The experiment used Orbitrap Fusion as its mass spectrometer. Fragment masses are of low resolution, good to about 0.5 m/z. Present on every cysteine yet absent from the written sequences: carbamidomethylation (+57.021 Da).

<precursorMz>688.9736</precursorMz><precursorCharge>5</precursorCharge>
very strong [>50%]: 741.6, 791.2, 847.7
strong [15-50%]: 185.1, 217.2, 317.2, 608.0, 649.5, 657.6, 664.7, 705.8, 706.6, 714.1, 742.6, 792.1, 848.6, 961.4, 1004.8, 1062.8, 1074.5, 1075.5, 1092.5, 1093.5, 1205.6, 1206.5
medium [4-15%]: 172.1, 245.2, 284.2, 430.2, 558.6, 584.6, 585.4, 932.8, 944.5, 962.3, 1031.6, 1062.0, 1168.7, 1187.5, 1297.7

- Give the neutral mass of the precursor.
  Multiplying (m/z − 1.00728) by 5 gives a neutral mass of 3439.832 Da.

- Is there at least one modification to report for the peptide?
  Yes; a heavy SILAC label on R25 and a heavy SILAC label on K31.

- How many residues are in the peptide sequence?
  The peptide is 31 residues long.

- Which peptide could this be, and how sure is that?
  MLEGPHYYTILDSGGIIVAIEHSSR(+10)PINVIK(+8)
Estimated confidence: 99%

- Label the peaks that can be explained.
  217.2 [a2], 245.2 [b2], 649.5 [y11++], 705.8 [y12++], 741.6 [y13++], 791.2 [y14++], 847.7 [y15++], 932.8 [y17++], 944.5 [y8], 961.4 [y18++], 1004.8 [y19++], 1031.6 [y9], 1062.0 [y20++], 1074.5 [b9-H2O], 1075.5 [b9-H2O isotope], 1092.5 [b9], 1093.5 [b9 isotope], 1168.7 [y10], 1187.5 [b10-H2O], 1205.6 [b10 or b22++], 1297.7 [y11]

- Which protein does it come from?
  Sortilin (SORT1, Q99523), residues 518 to 548.